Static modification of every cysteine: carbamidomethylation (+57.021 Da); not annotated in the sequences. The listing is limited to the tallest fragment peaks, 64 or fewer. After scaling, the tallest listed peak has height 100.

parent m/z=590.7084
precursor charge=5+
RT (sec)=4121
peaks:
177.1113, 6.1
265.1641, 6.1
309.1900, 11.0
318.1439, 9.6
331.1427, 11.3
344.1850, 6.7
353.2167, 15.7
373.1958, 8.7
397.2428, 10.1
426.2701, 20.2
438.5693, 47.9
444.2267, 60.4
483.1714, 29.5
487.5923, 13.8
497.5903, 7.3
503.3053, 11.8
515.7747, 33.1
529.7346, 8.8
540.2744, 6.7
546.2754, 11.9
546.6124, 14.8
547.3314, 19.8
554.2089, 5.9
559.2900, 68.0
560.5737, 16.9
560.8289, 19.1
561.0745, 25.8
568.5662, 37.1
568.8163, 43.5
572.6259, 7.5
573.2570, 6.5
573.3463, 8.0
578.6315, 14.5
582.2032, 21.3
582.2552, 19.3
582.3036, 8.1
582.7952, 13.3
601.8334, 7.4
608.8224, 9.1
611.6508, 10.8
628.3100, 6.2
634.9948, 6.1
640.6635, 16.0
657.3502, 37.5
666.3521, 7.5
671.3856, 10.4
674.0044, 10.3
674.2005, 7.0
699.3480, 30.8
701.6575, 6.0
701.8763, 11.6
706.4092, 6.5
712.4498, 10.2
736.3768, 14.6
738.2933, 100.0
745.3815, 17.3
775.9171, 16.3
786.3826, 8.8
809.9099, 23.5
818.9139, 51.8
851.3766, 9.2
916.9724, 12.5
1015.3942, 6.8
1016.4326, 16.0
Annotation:
344.1850  y10+++
373.1958  y11+++
438.5693  y13+++
487.5923  y14+++
515.7747  y10++
546.2754  b13+++
546.6124  b13+++ M+1
559.2900  y11++
578.6315  b14+++
608.8224  y12++
611.6508  b15+++
640.6635  b16+++
657.3502  y13++
736.3768  b12-H2O++
745.3815  b12++
809.9099  b13-H2O++
818.9139  b13++
916.9724  b15++
Best hit: EQGLRTRFPQFEFPVSPGKPGQRSGF (uncertain)
Precursor neutral mass: 2948.506 Da

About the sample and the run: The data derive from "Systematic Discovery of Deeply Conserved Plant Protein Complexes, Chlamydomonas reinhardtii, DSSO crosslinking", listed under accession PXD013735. This sample is of Chlamydomonas reinhardtii origin. Recorded for this sample: run type: fraction series; strain: UTEX 90; material: whole-cell native extract; treatment: DSSO crosslinking (0.5 mM, 1 hour); extract: size exclusion chromatography fraction of native extract; fraction: SEC fraction 16. The protease here was chymotrypsin. Tandem mass spectra were obtained on Orbitrap Fusion Lumos by means of CID fragmentation.